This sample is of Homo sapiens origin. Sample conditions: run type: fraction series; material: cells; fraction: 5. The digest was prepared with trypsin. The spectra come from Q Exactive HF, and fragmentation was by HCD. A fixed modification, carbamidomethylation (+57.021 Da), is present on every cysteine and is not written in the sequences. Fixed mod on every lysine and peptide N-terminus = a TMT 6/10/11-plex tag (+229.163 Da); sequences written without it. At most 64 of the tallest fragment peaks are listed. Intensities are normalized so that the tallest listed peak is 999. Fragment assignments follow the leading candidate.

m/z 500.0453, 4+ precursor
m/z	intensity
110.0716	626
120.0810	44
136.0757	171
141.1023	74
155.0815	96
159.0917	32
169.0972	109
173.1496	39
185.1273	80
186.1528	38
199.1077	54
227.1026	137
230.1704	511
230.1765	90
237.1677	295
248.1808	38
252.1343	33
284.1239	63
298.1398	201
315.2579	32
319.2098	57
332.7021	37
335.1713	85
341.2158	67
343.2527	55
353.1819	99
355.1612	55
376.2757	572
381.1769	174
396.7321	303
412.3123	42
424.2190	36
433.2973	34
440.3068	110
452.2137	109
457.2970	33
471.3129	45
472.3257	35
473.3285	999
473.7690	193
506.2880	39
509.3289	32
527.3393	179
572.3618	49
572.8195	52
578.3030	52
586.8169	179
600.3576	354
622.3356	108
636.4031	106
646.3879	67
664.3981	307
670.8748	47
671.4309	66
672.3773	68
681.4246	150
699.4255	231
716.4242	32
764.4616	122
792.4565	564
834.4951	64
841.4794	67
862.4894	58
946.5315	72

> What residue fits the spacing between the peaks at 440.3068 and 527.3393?
That is a gap of 87.0325, so it matches serine (S) (residue mass 87.0320).

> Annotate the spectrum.
mz,ion
376.2757,y1 +K
473.3285,y2 +P
237.1677,y2^2+
440.3068,b2 +PL
527.3393,b3 +S
664.3981,b4 +H
332.7021,b4^2+
792.4565,b5 +Q
396.7321,b5^2+
946.5315,b7 +PG
473.7690,b7^2+
586.8169,b9^2+ +PE
622.3356,b10^2+ +A
509.3289,b3-H2O
646.3879,b4-H2O
578.3030,b9-NH3^2+
412.3123,a2
636.4031,a4
764.4616,a5
141.1023,internal AP-CO
155.0815,internal PG
169.0972,internal AP
185.1273,internal AL
199.1077,internal PE-CO
227.1026,internal PE
252.1343,internal PGP
284.1239,internal GPE
298.1398,internal PEA
355.1612,internal GPEA
381.1769,internal PGPE
452.2137,internal PGPEA
110.0716,imm. H
230.1704,tag ion

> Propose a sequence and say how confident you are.
PLSHQPGPEAPALPK
Match probability: 99%